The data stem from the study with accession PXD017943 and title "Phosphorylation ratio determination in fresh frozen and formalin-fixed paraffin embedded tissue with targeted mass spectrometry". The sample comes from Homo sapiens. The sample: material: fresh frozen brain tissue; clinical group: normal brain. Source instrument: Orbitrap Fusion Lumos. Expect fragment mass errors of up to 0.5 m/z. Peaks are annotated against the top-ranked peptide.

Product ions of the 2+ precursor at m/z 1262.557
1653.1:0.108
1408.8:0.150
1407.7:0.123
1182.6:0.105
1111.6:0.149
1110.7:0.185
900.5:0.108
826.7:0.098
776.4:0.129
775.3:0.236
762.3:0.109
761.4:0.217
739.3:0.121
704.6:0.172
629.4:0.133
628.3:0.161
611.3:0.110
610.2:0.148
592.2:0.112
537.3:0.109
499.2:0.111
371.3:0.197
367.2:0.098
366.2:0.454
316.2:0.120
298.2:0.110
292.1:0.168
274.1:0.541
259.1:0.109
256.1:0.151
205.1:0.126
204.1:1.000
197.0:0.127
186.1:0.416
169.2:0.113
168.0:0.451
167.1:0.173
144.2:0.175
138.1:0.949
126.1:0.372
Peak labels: none
Best candidate: no peptide assigned
Neutral mass: 2523.099 Da